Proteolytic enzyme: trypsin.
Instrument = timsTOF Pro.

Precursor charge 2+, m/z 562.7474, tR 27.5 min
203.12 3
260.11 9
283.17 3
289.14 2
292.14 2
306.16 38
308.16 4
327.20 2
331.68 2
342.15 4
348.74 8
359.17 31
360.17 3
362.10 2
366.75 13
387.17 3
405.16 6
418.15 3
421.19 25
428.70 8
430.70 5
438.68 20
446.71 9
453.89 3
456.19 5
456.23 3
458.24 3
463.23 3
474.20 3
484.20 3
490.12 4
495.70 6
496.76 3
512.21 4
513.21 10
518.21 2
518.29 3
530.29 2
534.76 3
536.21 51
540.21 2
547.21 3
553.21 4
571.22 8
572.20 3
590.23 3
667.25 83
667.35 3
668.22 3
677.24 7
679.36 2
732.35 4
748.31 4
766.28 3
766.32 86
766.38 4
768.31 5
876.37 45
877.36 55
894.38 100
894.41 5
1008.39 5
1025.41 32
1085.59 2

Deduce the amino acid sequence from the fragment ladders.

The neutral mass calculated from the precursor m/z 562.7474 and charge 2+ is 1123.480 Da.

y ladder, starting at 19.018 for water plus a proton, read from the C-terminus:
y2 306.16: +287.14 = tentatively M + R, or T + W, order unknown
y3 421.19: +115.03 = D
y4 536.21: +115.02 = D
y5 667.25: +131.04 = M
y6 766.32: +99.07 = V
y7 894.38: +128.06 = Q
y8 1025.41: +131.03 = M
Last y ion to whole peptide (MH+): 99.08 = V

We read the b series from the N-terminus, starting from a proton (1.007):
b? 359.17: +358.16 = a stretch that the mass alone does not identify
b? 458.24: +99.07 = V

Putting the steps together: VMQVMDD{287.14}. This is not a full sequence.

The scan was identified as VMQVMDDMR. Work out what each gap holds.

287.14 Da is MR, whose residues add up to 287.142.
Peptide mass: 1123.482 Da (calculated).

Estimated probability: 99%
Peak annotations: 203.12 a2, 260.11 int(MQ), 306.16 y2, 342.15 b3-NH3, 359.17 b3, 362.10 int(MDD), 421.19 y3, 438.68 y7-H2O++, 458.24 b4, 474.20 int(QVMD), 513.21 y8++, 536.21 y4, 667.25 y5, 748.31 y6-H2O, 766.32 y6, 876.37 y7-H2O, 877.36 y7-NH3, 894.38 y7, 1008.39 y8-NH3, 1025.41 y8